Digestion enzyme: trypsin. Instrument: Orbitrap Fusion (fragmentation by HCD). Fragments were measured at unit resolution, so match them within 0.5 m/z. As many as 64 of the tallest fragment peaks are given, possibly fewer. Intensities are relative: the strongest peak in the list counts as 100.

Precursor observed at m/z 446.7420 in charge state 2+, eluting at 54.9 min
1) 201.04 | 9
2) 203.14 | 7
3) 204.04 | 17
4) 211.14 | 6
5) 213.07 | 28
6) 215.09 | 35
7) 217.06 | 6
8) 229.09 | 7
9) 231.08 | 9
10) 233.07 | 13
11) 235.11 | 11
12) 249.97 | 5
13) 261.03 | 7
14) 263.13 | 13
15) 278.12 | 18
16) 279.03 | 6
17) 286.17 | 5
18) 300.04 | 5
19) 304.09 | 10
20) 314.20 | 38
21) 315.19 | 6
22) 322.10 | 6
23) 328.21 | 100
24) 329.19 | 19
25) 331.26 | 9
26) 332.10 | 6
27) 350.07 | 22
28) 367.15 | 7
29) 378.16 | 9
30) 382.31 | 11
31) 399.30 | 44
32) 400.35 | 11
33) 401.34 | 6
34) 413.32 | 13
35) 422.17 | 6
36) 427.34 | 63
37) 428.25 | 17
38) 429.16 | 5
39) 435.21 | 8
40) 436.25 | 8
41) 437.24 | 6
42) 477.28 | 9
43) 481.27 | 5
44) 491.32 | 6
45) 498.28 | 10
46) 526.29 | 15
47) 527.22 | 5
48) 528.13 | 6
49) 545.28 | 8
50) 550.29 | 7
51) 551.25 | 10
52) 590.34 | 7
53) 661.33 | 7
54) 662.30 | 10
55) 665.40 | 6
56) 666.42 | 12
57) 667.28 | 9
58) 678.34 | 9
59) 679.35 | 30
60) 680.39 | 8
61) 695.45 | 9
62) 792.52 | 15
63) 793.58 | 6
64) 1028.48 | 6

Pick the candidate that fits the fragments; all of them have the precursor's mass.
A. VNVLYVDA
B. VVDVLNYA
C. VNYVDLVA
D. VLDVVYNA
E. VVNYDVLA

Answer: D, VLDVVYNA.

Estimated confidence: 0.98
Fragment annotation:
- 328.21: b3
- 427.34: b4
- 213.07: b2
- 350.07: y3-NH3
- 204.04: y2
- 428.25: b4 13C
- 526.29: b5
- 662.30: y6-H2O
- 498.28: a5
- 661.33: a6
- 367.15: y3
- 527.22: b5 13C